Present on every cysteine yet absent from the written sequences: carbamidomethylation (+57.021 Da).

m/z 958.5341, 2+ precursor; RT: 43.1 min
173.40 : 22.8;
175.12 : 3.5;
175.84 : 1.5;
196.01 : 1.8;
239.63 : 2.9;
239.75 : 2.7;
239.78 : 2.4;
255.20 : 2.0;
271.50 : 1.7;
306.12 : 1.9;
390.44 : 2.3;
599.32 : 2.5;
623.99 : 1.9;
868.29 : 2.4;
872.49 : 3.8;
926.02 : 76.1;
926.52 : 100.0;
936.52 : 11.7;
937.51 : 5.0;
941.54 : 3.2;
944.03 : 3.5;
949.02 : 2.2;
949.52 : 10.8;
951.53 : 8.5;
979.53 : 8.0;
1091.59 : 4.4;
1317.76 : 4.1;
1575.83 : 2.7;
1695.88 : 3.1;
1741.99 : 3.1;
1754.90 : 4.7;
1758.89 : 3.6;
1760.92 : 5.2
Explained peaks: {"175.12": "y1", "599.32": "b5", "949.52": "prec-H2O++", "1091.59": "y11", "1317.76": "y13", "1575.83": "y15"}
Candidate: AIREEIITSAMAAATLVR - 90%
Mods: none | Matched intensity: 9% | Backbone bonds with an ion: 4 of 17 | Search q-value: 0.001 | Precursor neutral mass: 1915.054 Da

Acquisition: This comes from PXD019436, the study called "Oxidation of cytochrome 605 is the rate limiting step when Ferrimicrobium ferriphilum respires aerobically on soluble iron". The sample material stems from Ferrimicrobium acidiphilum DSM 19497. Experimental condition: run type: fraction series; strain: DSM 19497; material: cells; fraction: basic reverse phase fraction 03. The protease used was trypsin. Precursors were fragmented using HCD; instrument: Orbitrap Fusion.